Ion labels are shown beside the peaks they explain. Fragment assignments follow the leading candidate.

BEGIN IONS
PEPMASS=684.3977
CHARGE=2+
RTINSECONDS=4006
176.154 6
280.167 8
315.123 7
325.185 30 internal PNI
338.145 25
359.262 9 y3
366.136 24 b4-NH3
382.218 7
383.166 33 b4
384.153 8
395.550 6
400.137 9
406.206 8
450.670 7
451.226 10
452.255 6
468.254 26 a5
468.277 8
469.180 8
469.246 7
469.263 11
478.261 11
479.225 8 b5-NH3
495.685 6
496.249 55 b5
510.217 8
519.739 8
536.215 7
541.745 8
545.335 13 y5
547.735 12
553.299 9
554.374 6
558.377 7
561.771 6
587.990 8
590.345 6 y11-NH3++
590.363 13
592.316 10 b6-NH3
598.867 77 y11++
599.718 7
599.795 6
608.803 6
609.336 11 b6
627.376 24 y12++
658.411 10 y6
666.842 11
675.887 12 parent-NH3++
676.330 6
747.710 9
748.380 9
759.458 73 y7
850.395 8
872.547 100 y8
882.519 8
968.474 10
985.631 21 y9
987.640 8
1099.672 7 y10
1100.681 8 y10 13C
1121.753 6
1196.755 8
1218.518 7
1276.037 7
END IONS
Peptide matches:
  [+57.0215]-GGPNIITLADIVK | favoured, 75%
  anything else | outside chance, 25%
Neutral mass: 1366.781 Da

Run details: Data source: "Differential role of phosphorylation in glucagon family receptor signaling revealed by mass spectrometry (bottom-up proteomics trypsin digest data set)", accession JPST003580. The sample was taken from Homo sapiens. Sample details: strain: FreeStyle 293-F; material: cells; treatment: biotinylated GCGR agonist; dose: 1 µM; time: 10 min. Proteins were proteolysed with trypsin.